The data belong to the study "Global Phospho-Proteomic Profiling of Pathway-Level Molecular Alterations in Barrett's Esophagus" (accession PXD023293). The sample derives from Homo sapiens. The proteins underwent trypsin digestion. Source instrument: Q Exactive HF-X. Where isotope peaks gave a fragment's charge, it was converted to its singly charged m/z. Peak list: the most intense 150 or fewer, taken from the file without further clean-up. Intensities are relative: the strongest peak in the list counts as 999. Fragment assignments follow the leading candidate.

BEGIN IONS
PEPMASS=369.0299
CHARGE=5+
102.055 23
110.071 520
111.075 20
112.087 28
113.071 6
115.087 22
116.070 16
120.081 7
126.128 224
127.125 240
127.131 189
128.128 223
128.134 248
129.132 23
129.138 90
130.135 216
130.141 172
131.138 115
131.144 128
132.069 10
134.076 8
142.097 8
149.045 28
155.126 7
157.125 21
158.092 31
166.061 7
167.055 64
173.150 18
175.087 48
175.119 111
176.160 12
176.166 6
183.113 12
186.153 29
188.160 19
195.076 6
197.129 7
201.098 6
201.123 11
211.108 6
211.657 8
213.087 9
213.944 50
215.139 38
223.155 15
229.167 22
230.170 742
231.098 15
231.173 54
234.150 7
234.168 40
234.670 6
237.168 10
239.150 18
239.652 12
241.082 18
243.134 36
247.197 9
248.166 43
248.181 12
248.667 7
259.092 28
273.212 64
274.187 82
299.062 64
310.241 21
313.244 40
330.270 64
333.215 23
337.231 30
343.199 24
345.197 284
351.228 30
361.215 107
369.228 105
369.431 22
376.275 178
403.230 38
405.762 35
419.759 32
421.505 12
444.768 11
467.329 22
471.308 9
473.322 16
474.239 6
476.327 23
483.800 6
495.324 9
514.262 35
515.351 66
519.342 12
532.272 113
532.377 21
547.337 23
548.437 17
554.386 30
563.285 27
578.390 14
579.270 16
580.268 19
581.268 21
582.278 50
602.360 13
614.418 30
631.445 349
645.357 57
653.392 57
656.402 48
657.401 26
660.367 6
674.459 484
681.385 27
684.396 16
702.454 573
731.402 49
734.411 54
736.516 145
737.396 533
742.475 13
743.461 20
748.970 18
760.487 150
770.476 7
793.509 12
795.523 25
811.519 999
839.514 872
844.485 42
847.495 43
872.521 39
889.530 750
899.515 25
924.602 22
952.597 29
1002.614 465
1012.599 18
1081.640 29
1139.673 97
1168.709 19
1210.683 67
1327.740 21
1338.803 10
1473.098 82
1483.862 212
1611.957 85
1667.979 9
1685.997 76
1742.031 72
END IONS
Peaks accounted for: 811.519 a3 | 839.514 b3 | 889.530 y5 | 230.170 tag ion | 702.454 b2 | 110.071 imm. H | 674.459 a2 | 1002.614 y6 | 631.445 y3 | 345.197 b1 | 128.134 tag reporter | 127.125 tag reporter | 126.128 tag reporter | 128.128 tag reporter | 130.135 tag reporter | 127.131 tag reporter | 376.275 y1 | 130.141 tag reporter | 760.487 y4 | 131.144 tag reporter | 131.138 tag reporter | 361.215 b5 3+ | 1139.673 y7 | 129.138 tag reporter | 1210.683 b6 | 515.351 y2-NH3 | 231.173 tag ion iso1 | 215.139 internal IE-CO | 243.134 internal IE | 514.262 internal EEVR | 614.418 y3-NH3 | 1081.640 b5 | 952.597 b4 | 259.092 internal EE | 112.087 imm. R-NH3 | 129.132 tag reporter | 102.055 imm. E | 924.602 a4 | 467.329 internal K(+229.16)H-CO | 532.377 y2 | 743.461 y4-NH3 | 111.075 imm. H iso1 | 241.082 internal EE-H2O | 748.970 y8 2+ | 231.098 internal EE-CO | 742.475 y4-H2O | 495.324 internal K(+229.16)H
ID: (+229.16)-DK(+229.16)HIEEVRK(+229.16)
Reliability: 0.99
Chemical formula: C73[13C]12H144N19[15N]3O22
Calculated monoisotopic mass: 1840.1139 Da
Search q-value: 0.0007
Protein match: Stathmin (STMN1, P16949)